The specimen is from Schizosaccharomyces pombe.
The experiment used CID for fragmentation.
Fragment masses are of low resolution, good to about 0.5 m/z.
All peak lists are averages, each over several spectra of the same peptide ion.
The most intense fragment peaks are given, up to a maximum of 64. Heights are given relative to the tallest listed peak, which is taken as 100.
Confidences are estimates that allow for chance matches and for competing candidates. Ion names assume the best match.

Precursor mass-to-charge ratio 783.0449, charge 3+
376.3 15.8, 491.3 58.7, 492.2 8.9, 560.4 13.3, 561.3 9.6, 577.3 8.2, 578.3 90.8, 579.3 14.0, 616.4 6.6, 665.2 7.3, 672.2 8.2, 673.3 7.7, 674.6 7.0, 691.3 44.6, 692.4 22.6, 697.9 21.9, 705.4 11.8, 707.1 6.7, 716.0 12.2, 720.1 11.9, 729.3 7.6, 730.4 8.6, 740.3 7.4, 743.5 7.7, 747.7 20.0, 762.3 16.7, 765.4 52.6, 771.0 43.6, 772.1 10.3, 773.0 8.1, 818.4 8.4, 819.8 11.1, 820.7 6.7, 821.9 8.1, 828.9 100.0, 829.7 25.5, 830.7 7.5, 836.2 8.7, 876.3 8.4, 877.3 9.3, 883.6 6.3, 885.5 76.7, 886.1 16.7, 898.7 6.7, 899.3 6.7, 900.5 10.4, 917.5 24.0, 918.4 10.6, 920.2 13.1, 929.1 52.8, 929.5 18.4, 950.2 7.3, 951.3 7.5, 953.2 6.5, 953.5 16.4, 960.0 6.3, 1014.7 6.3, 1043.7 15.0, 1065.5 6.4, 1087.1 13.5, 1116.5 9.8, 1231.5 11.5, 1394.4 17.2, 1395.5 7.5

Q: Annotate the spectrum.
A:
  376.3 y3
  491.3 y4
  492.2 y4+i
  560.4 b5-17 or y5-18
  577.3 b5
  578.3 y5
  579.3 y5+i
  616.4 b11(2+)
  691.3 y6
  692.4 y6+i
  697.9 b12(2+)
  705.4 b6
  716.0 y12(2+)
  765.4 y13(2+)
  818.4 b7
  821.9 y14(2+)
  828.9 b14(2+)
  885.5 b15(2+)
  886.1 y15(2+)
  900.5 b8-17
  917.5 b8
  918.4 b8+i
  920.2 b16-18(2+)
  929.1 b16(2+)
  953.5 y8
  1043.7 b18(2+)
  1087.1 b19(2+)
  1116.5 y9
  1231.5 b11

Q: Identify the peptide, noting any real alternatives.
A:
  ATEQFQLVNEAYYVLSDNSR 0.99

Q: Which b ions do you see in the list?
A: b5, b6, b7, b8, b11, b12, b14, b15, b16, b18 and b19.